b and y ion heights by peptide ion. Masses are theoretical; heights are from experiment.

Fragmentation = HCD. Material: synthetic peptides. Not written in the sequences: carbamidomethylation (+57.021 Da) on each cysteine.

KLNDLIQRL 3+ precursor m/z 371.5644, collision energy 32
132.102 8 y1
242.186 6 b2
288.203 5 y2
356.229 9 b3
416.262 100 y3
471.256 42 b4
529.346 49 y4
584.340 10 b5

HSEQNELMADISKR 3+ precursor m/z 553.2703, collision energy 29
175.119 12 y1
225.098 10 b2
241.603 2 b4^2
252.169 6 y4^2
298.625 10 b5^2
303.214 3 y2
309.682 7 y5^2
345.201 17 y6^2
354.141 8 b3
363.146 41 b6^2
390.246 19 y3
410.721 22 y7^2
419.688 12 b7^2
467.263 8 y8^2
482.199 18 b4
485.208 3 b8^2
503.330 34 y4
531.784 2 y9^2
578.240 3 b10^2
588.806 1 y10^2
596.242 35 b5
618.357 48 y5
652.835 2 y11^2
689.394 100 y6
717.356 4 y12^2
725.285 98 b6
760.872 13 y13^2
820.435 89 y7
838.369 54 b7
933.519 20 y8
969.409 8 b8
1040.447 1 b9
1062.561 3 y9
1155.474 4 b10
1176.604 1 y10

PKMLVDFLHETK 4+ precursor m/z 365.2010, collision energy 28
147.113 23 y1
226.155 18 b2
248.160 29 y2
257.635 11 y4^2
314.177 25 y5^2
357.195 23 b3
377.203 19 y3
387.711 39 y6^2
445.224 100 y7^2
470.280 22 b4
494.759 20 y8^2
514.262 75 y4
627.346 43 y5
774.414 8 y6
889.441 12 y7

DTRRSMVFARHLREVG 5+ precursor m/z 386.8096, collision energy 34
175.108 8 y2
177.100 1 b4^3
206.110 1 b5^3
217.082 4 b2
265.146 18 b4^2
308.662 53 b5^2
313.182 2 y8^3
355.701 8 y6^2
362.205 7 y9^3
374.182 100 b6^2
407.549 46 b10^3
423.716 64 b7^2
433.751 20 y7^2
460.251 30 y4
469.270 85 y8^2
490.930 12 b12^3
497.250 14 b8^2
532.769 7 b9^2
542.804 81 y9^2
573.336 17 y5
592.338 13 y10^2
610.819 10 b10^2
616.316 4 b5
710.394 7 y6

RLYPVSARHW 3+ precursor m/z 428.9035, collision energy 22
205.097 12 y1
265.658 26 b4^2
270.192 3 b2
285.151 2 y4^2
315.192 2 b5^2
328.667 13 y5^2
342.156 2 y2
358.708 3 b6^2
426.727 7 y7^2
433.256 100 b3
472.277 9 b8^2
498.257 4 y3
508.259 1 y8^2
530.309 2 b4
540.807 61 b9^2
564.801 1 y9^2
569.294 11 y4
629.377 10 b5
656.326 83 y5
716.409 2 b6
755.395 6 y6
852.448 2 y7
943.547 1 b8

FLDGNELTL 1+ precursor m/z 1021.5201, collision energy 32
261.160 40 b2
346.234 9 y3
376.187 33 b3
547.251 22 b5
676.294 100 b6
761.368 10 y7
789.378 15 b7